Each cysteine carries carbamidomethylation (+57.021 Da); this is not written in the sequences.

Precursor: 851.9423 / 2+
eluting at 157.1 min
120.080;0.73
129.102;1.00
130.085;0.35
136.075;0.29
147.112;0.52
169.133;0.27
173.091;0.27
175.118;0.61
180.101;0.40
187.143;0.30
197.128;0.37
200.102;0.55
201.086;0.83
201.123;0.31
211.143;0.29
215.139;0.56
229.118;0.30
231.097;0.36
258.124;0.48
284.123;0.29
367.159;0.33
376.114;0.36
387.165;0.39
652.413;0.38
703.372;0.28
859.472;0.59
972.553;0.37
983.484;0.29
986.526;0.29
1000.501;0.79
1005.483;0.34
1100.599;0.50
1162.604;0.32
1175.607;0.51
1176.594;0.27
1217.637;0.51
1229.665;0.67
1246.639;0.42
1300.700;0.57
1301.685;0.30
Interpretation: AWEVSDLTGRVNLDK
Conf.: fairly high
Modified residues: none | Formula: C74H119N21O25 | Monoisotopic mass: 1701.8686 Da | Error: +0.9 ppm | Bonds covered: 4 of 14 | Source protein: Cytochrome b-c1 complex subunit 2, mitochondrial (uqcrc2b, Q6IQ59) | Position in protein: 149-163 | Protein's organism: Danio rerio | Residues whose order the peaks leave open: A1-W2, S5-D14
Matched peaks: 129.102: y1-H2O | 130.085: y1-NH3 | 147.112: y1 | 258.124: b2 | 387.165: b3 | 1217.637: y11

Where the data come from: Sample from Danio rerio. Sample details: material: whole brain homogenate. Enzyme: trypsin. Spectra were acquired on Q Exactive.